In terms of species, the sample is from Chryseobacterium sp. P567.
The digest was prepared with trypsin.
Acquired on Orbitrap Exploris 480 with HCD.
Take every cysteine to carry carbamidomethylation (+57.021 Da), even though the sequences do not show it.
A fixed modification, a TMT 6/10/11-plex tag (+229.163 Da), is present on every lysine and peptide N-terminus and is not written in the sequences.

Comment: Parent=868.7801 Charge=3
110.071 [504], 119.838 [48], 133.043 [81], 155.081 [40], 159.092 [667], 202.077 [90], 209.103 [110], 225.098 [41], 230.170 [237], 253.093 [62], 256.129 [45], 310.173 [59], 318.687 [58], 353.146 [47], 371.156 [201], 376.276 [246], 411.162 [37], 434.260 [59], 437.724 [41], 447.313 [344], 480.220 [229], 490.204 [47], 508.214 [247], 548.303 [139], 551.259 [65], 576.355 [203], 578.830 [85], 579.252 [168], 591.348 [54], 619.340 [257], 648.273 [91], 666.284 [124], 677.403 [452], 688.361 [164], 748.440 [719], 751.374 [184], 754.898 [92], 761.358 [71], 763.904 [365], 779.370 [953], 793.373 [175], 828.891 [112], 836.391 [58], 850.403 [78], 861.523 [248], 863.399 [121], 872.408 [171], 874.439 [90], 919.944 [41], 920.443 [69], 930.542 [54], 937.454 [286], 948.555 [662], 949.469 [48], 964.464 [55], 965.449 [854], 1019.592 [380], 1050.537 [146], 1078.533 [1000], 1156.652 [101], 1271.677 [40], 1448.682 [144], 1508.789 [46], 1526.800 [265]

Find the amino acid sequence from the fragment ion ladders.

Precursor m/z = 868.7801, charge = 3+, neutral mass = 2603.318 Da.

Beginning at water plus a proton (19.018), read the y ions from the C-terminus:
y1 376.276: +357.258 = K(+229.16)
y2 447.313: +71.037 = A
y3 576.355: +129.042 = E
y4 677.403: +101.048 = T
y5 748.440: +71.037 = A
y6 861.523: +113.083 = L/I
y7 948.555: +87.032 = S
y8 1019.592: +71.037 = A
y9 1156.652: +137.060 = H
y10 1271.677: +115.025 = D
y? 1526.800: +255.123 = a gap (residues unknown)
The whole peptide (MH+) lies 1077.53 above the last y ion, matching a gap (residues unknown)

b series read N-terminus first; origin at a proton (1.007):
b2 434.260: +433.253 = perhaps F + G, after taking off the terminal +229.16 (order unknown)
b3 548.303: +114.043 = N
b4 619.340: +71.037 = A
b5 779.370: +160.030 = C(+57.02)
b6 965.449: +186.079 = W
b7 1078.533: +113.084 = L/I
b? 1448.682: +370.149 = a gap (residues unknown)

These steps get as far as <gap 433.253>NACWL<gap 255.123>DHASLATEAK, leaving the gaps open. Mass does not tell L from I, so L stands for either.

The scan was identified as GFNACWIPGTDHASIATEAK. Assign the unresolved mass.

- [+229.1629]-GF: calculated 433.253, observed 433.253
- PGT: calculated 255.122, observed 255.123
Peptide mass: 2603.321 Da (calculated).

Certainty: 99%
Peak identities: 110.07 imm(H), 133.04 imm(C(cam)), 155.08 PG internal, 159.09 imm(W), 209.10 HA internal, 225.10 DH-CO internal, 230.17 intact tag, 253.09 DH internal, 256.13 PGT internal, 371.16 PGTD internal, 376.28 y1, 411.16 GTDH internal, 434.26 b2, 447.31 y2, 508.21 PGTDH internal, 548.30 b3, 576.36 y3, 578.83 y9++, 579.25 PGTDHA internal, 591.35 a4, 619.34 b4, 677.40 y4, 748.44 y5, 751.37 a5, 754.90 y13-H2O++, 761.36 b5-H2O, 763.90 y13++, 779.37 b5, 793.37 b12++, 828.89 b13++, 861.52 y6, 863.40 b14-H2O++, 872.41 b14++, 919.94 b15-H2O++, 920.44 b15-NH3++, 930.54 y7-H2O, 937.45 a6, 948.56 y7, 964.46 b16++, 965.45 b6, 1019.59 y8, 1050.54 a7, 1078.53 b7, 1156.65 y9, 1271.68 y10, 1448.68 b11, 1508.79 y13-H2O, 1526.80 y13